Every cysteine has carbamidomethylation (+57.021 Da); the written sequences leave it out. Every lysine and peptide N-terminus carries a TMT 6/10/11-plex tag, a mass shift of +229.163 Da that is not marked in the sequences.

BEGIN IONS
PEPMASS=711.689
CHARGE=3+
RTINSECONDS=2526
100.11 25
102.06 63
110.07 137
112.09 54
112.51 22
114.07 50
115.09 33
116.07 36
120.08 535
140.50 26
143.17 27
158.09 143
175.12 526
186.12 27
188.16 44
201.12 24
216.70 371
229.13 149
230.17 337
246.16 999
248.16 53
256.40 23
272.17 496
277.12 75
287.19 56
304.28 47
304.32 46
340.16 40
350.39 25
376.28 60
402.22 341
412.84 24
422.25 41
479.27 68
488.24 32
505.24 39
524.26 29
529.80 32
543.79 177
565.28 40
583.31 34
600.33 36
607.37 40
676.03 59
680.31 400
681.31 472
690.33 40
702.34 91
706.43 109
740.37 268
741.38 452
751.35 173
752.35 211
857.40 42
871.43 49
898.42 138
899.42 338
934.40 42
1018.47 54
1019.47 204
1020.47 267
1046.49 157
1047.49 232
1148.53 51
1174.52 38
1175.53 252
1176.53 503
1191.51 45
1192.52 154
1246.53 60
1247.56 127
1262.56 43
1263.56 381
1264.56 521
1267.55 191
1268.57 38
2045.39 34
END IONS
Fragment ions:
| m/z | ion |
|---|---|
| 175.12 | y1 +R |
| 272.17 | y2 +P |
| 934.40 | y8 |
| 607.37 | b3 +LTY |
| 706.43 | b4 +V |
| 422.25 | b5^2 +H |
| 479.27 | b6^2 +N |
| 543.79 | b7^2 +E |
| 600.33 | b8^2 +L |
| 158.09 | y1-17 |
| 102.06 | imm E |
| 110.07 | imm H |
| 112.09 | imm R-17 |
| 230.17 | tag ion |
Possible identities:
#1 LTYVHNELASMEEDPR - almost certain, 99%
Matched intensity: 19%; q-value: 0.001; Source protein: dipeptidyl-peptidase IV (Dpp8, A6J5D8); Residues: 243-258; Protein's organism: Rattus norvegicus
Probably mixed in: GDYDAFFEAR, 2+, precursor 710.34. Ions: y2 246.16, b2 402.22, b3 565.28, b4 680.31, y6 740.37, b5 751.35, b6 898.42, b8 1174.52

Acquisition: The sample material stems from Rattus norvegicus. Protease used: trypsin. Acquisition: HCD on Q Exactive HF.